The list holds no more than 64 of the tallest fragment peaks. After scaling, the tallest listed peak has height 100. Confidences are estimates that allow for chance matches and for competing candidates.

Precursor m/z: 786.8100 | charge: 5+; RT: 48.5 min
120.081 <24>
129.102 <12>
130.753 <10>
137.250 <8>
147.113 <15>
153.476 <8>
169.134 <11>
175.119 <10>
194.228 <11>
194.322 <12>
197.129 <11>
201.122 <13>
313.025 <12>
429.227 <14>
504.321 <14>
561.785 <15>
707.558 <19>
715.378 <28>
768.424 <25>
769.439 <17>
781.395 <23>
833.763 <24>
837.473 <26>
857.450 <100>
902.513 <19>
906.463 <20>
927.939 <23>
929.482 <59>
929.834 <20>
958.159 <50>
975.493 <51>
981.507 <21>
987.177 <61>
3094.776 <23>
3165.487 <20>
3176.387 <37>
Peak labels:
- y1 +R, 175.119
- y22^3+, 833.763
- y26^3+, 958.159
- y27^3+ +S, 987.177
- b6, 715.378
- b8 +AA, 857.450
- b8^2+, 429.227
ID: RLQTSEAALSSSQAEVASLRQETVAQAALLTEREER with an M+1 precursor
Reliability: 50%
Precursor neutral mass: 3929.014 Da (M+1 peak)

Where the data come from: Species of origin: Homo sapiens. Protease for the digest: trypsin. Fragmentation technique: HCD.